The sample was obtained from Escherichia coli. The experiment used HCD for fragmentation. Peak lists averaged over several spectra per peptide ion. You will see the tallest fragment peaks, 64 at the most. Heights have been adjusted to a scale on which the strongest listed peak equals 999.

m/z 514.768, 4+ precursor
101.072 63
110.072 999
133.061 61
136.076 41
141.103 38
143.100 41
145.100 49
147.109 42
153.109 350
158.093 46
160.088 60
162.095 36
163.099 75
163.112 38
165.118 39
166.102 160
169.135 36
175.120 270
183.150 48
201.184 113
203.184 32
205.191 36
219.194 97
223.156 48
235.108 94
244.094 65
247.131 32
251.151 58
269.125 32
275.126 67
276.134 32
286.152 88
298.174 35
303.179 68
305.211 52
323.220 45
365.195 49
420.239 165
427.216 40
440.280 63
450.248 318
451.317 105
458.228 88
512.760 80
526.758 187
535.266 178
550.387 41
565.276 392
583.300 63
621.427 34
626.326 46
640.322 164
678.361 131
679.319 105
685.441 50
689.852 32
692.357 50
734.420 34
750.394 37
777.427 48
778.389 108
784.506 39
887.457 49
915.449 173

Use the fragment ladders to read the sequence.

The 4+ precursor ion, m/z 514.768, has neutral mass 2055.043 Da.

y series (read from the C-terminus; start 19.018, water plus a proton):
y1 175.120: +156.102 = R
y2 303.179: +128.059 = Q
y3 450.248: +147.069 = F
y4 565.276: +115.028 = D
y5 678.361: +113.085 = L/I
y6 777.427: +99.066 = V
Subtracting the last y ion from MH+: 1278.62 = unidentified residues

b series, read from the N-terminus, starting from a proton (1.007):
b1 420.239: +419.232 = D with the terminal +304.21
b2 535.266: +115.027 = D
b4 679.319: +144.053 = possibly G + S (order not shown)
b5 778.389: +99.070 = V
b6 915.449: +137.060 = H

b 915.449 plus y 777.427 differs from the neutral mass plus two protons by 364.18 = unidentified residues

Partial sequence: [iTRAQ8plex]-DD[144.053]VH[364.18]VLDFQR. L = Leu or Ile.

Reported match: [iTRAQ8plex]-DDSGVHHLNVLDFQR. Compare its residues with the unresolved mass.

144.053 Da is SG, whose residues add up to 144.053.
364.18 Da is HLN, whose residues add up to 364.186.
Total: 2055.044 Da calculated, 2055.043 Da from the precursor.

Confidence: 99%
Matched peaks:
immonium Q: 101.072
immonium H: 110.072
y_1-NH3: 158.093
y_1: 175.120
internal HL-CO: 223.156
internal HH-CO: 247.131
internal HL: 251.151
internal HH: 275.126
internal FQ: 276.134
y_2-NH3: 286.152
y_2: 303.179
whole tag: 305.211
internal HLN: 365.195
b_1: 420.239
b_9+++: 427.216
y_3: 450.248
b_6++: 458.228
b_7++: 526.758
b_2: 535.266
y_4: 565.276
b_8++: 583.300
b_9++: 640.322
y_5: 678.361
b_4: 679.319
b_10++: 689.852
a_5: 750.394
y_6: 777.427
b_5: 778.389
a_6: 887.457
b_6: 915.449